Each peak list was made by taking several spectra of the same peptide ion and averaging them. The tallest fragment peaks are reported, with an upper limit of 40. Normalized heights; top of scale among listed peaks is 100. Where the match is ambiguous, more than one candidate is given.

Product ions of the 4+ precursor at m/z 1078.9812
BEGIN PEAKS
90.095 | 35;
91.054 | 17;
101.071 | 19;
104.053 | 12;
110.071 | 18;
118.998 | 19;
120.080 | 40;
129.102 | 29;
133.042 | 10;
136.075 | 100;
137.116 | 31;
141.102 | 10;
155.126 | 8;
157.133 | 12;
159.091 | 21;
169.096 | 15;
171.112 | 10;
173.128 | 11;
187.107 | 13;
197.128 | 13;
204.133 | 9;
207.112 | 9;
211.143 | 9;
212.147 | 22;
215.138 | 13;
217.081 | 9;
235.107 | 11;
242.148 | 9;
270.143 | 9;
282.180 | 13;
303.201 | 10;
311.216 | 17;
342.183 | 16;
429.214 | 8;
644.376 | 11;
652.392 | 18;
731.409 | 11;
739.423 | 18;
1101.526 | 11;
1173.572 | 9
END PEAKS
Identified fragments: 136.075 (Y immonium), 120.080 (F immonium), 129.102 (y1-18), 101.071 (Q immonium), 342.183 (internal-PMI), 169.096 (b2-18), 187.107 (b2), 282.180 (b3-18), 104.053 (M immonium), 731.409 (y7), 644.376 (y6), 133.042 (C(cam) immonium), 303.201 (y3), 204.133 (y2), 429.214 (internal-SPMI)
Shortlist:
  VSIDTSSLQYENDDLM(ox)RPDFN(deam)NDDYAIACC(cam)VSPMIVGK (0.20)
  VSIDTSSLQYENDDLM(ox)RPDFNN(deam)DDYAIACC(cam)VSPMIVGK (0.20)
  VSIDTSSLQYEN(deam)DDLM(ox)RPDFNNDDYAIACC(cam)VSPMIVGK (0.20)
The site of the modification is ambiguous.

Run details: Organism of origin: Escherichia coli. Peptide fragmentation: HCD.